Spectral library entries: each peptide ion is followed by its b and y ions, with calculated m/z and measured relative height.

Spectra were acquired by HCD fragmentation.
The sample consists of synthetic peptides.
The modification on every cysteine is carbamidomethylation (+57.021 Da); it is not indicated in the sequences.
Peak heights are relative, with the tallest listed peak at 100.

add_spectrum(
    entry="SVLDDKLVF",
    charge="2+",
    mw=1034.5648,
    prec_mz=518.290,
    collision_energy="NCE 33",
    mass=np.array([166.086, 187.108, 265.155, 300.192, 415.219, 425.239, 506.334, 530.246, 621.361, 658.341, 736.388, 771.425, 849.472, 870.493]),
    rel_int=np.array([77, 100, 10, 5, 4, 2, 7, 10, 19, 12, 36, 51, 53, 14]),
    assignment=["y1", "b2", "y2", "b3", "b4", "y7(2+)", "y4", "b5", "y5", "b6", "y6", "b7", "y7", "b8"]
)

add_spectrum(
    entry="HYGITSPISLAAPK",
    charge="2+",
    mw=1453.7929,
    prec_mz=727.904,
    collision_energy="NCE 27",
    mass=np.array([147.113, 244.166, 301.130, 315.203, 358.151, 386.240, 435.229, 471.235, 478.745, 499.324, 535.287, 570.806, 572.283, 586.356, 659.315, 796.493, 869.452, 883.525, 956.484, 984.572, 1069.568, 1097.656, 1140.605, 1154.678, 1211.642, 1317.741]),
    rel_int=np.array([3, 62, 100, 14, 11, 6, 2, 29, 4, 2, 3, 9, 7, 4, 6, 16, 4, 14, 3, 33, 4, 6, 9, 76, 31, 22]),
    assignment=["y1", "y2", "b2", "y3", "b3", "y4", "b8(2+)", "b4", "b9(2+)", "y5", "b10(2+)", "b11(2+)", "b5", "y6", "b6", "y8", "b8", "y9", "b9", "y10", "b10", "y11", "b11", "y12", "b12", "y13"]
)

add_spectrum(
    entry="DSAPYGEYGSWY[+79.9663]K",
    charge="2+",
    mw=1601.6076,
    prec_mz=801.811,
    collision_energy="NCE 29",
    mass=np.array([147.113, 203.066, 274.103, 371.156, 390.142, 576.222, 616.737, 663.254, 665.263, 700.782, 720.275, 883.339, 1012.381, 1069.403, 1232.466, 1329.519]),
    rel_int=np.array([2, 5, 2, 2, 6, 4, 3, 4, 100, 15, 12, 15, 3, 31, 16, 27]),
    assignment=["y1", "b2", "b3", "b4", "y2", "y3", "y9(2+)", "y4", "y10(2+)", "y11(2+)", "y5", "y6", "y7", "y8", "y9", "y10"]
)

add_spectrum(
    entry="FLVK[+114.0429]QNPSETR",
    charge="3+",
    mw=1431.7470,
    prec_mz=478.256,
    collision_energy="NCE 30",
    mass=np.array([175.119, 261.160, 276.167, 295.151, 352.172, 360.228, 405.209, 422.737, 492.241, 537.270, 579.301, 586.805, 589.294, 602.366, 643.347, 703.337, 730.425, 831.396, 844.468, 1073.533]),
    rel_int=np.array([5, 31, 22, 43, 1, 3, 15, 1, 32, 17, 1, 18, 100, 2, 3, 19, 6, 22, 3, 2]),
    assignment=["y1", "b2", "y2", "y5(2+)", "y6(2+)", "b3", "y3", "b6(2+)", "y4", "y8(2+)", "b9(2+)", "y9(2+)", "y5", "b4", "y10(2+)", "y6", "b5", "y7", "b6", "y8"]
)

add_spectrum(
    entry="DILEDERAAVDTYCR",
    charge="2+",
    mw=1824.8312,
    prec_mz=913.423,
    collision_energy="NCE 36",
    mass=np.array([175.119, 229.118, 335.150, 342.202, 498.213, 556.269, 556.783, 586.272, 599.261, 620.791, 678.304, 714.288, 799.367, 813.356, 855.909, 871.416, 884.393, 955.430, 1013.490, 1112.558, 1227.585]),
    rel_int=np.array([30, 30, 6, 8, 6, 24, 10, 4, 100, 90, 14, 16, 6, 14, 44, 10, 18, 26, 2, 12, 46]),
    assignment=["y1", "b2", "y2", "b3", "y3", "y9(2+)", "b10(2+)", "b5", "y4", "y10(2+)", "y11(2+)", "y5", "y13(2+)", "y6", "y14(2+)", "b7", "y7", "y8", "b9", "b10", "b11"]
)

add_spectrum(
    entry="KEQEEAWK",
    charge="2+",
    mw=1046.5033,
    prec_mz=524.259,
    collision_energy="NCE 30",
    mass=np.array([147.113, 258.145, 333.192, 386.203, 404.229, 451.206, 515.246, 533.272, 644.289, 662.314, 715.326, 790.373, 901.405, 919.416]),
    rel_int=np.array([60, 7, 36, 4, 25, 3, 22, 15, 18, 15, 39, 53, 39, 100]),
    assignment=["y1", "b2", "y2", "b3", "y3", "b7(2+)", "b4", "y4", "b5", "y5", "b6", "y6", "b7", "y7"]
)

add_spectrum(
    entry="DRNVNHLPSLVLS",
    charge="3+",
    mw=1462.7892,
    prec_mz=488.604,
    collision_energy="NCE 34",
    mass=np.array([106.050, 110.071, 219.134, 368.678, 425.220, 473.746, 485.247, 517.262, 573.804, 599.290, 623.339, 679.881, 736.349, 849.433, 1146.601]),
    rel_int=np.array([74, 11, 54, 74, 96, 19, 2, 100, 78, 10, 35, 1, 20, 65, 3]),
    assignment=["y1", "Imm-H", "y2", "b6(2+)", "b7(2+)", "b8(2+)", "b4", "b9(2+)", "b10(2+)", "b5", "b11(2+)", "b12(2+)", "b6", "b7", "b10"]
)

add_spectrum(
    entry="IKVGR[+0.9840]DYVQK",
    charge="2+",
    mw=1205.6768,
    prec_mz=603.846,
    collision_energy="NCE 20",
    mass=np.array([147.113, 242.186, 275.171, 341.255, 374.240, 398.276, 530.793, 537.303, 547.304, 555.361, 652.330, 670.388, 809.415, 833.452, 866.437, 932.520, 965.505, 1060.579]),
    rel_int=np.array([20, 79, 12, 23, 7, 1, 5, 27, 33, 4, 32, 24, 4, 2, 39, 15, 100, 19]),
    assignment=["y1", "b2", "y2", "b3", "y3", "b4", "b9(2+)", "y4", "y9(2+)", "b5", "y5", "b6", "y6", "b7", "y7", "b8", "y8", "b9"]
)

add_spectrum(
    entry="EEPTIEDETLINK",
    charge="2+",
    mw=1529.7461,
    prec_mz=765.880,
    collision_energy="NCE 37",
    mass=np.array([147.113, 259.092, 261.156, 374.240, 487.324, 588.372, 636.838, 717.414, 832.441, 961.484, 1074.568, 1175.615, 1272.668]),
    rel_int=np.array([19, 28, 100, 51, 25, 24, 18, 19, 34, 65, 38, 28, 12]),
    assignment=["y1", "b2", "y2", "y3", "y4", "y5", "y11(2+)", "y6", "y7", "y8", "y9", "y10", "y11"]
)

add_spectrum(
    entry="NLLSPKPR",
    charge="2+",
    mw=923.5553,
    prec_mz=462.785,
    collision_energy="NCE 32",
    mass=np.array([175.119, 228.134, 249.163, 272.172, 292.679, 341.218, 349.221, 400.267, 405.763, 428.250, 497.319, 584.352, 697.436, 810.520]),
    rel_int=np.array([9, 36, 5, 8, 5, 24, 7, 2, 5, 6, 100, 45, 38, 1]),
    assignment=["y1", "b2", "y4(2+)", "y2", "y5(2+)", "b3", "y6(2+)", "y3", "y7(2+)", "b4", "y4", "y5", "y6", "y7"]
)

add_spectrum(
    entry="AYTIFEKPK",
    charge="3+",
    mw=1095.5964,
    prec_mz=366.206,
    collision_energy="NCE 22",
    mass=np.array([147.113, 235.108, 244.166, 324.689, 336.155, 372.261, 381.231, 431.755, 501.303, 513.287, 648.372, 761.456, 862.503]),
    rel_int=np.array([11, 14, 14, 7, 2, 8, 15, 54, 14, 32, 100, 16, 4]),
    assignment=["y1", "b2", "y2", "y5(2+)", "b3", "y3", "y6(2+)", "y7(2+)", "y4", "y8(2+)", "y5", "y6", "y7"]
)

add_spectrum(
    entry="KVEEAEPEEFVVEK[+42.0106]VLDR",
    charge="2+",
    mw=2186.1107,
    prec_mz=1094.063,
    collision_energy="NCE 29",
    mass=np.array([175.119, 357.213, 403.230, 486.256, 557.293, 672.404, 686.336, 801.446, 900.515, 912.431, 999.583, 1041.474, 1146.652, 1501.790, 1630.832, 1701.869]),
    rel_int=np.array([30, 7, 6, 4, 18, 6, 68, 7, 13, 5, 6, 5, 14, 100, 16, 5]),
    assignment=["y1", "b3", "y3", "b4", "b5", "y5", "b6", "y6", "y7", "b8", "y8", "b9", "y9", "y12", "y13", "y14"]
)